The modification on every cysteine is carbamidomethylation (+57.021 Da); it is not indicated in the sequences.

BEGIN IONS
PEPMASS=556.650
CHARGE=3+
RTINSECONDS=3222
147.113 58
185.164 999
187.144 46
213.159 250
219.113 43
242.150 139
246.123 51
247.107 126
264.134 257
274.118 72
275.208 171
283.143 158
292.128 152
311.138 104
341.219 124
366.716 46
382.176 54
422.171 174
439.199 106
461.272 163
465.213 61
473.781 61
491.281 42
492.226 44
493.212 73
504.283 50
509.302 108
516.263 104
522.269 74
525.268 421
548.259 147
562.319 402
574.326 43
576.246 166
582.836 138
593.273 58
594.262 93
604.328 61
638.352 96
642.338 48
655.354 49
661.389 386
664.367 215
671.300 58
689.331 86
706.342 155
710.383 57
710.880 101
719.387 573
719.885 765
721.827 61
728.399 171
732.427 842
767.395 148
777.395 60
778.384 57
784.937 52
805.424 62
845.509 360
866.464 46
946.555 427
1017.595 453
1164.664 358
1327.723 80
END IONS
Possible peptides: {"VIQYFATIAVTGEKK": "99%"}
PTMs: none
Chemical formula: C78H126N18O22
Monoisotopic mass: 1666.9294 Da
Matched intensity: 75%
Species: Mus musculus
Precursor neutral mass: 1666.928 Da
Residues whose order the peaks leave open: G12-E13
Explained peaks:
147.113: y1+
185.164: a2+
213.159: b2+
219.113: int. FA
242.150: int. IQ
264.134: int. QY-CO
275.208: y2+
283.143: int. YF-CO
292.128: int. QY
311.138: int. YF
341.219: b3+
366.716: y7++
382.176: int. YFA
439.199: int. QYF
461.272: y4+
473.781: y9++
504.283: b4+
509.302: y10++
562.319: y5+
574.326: y11-NH3++
582.836: y11++
655.354: y12-H2O++
661.389: y6+
664.367: y12++
719.387: y13-H2O++
719.885: y13-NH3++
728.399: y13++
732.427: y7+
784.937: y14++
805.424: b7-H2O+
845.509: y8+
946.555: y9+
1017.595: y10+
1164.664: y11+
1327.723: y12+

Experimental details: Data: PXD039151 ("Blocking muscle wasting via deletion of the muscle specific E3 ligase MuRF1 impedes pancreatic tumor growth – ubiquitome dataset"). organism=Mus musculus. The sample: material: tibialis anterior muscle (pooled); extract: diGly (K-ε-GG) ubiquitin remnant peptide enrichment. Proteolytic enzyme: trypsin. Which instrument and fragmentation? Orbitrap Fusion Lumos and HCD.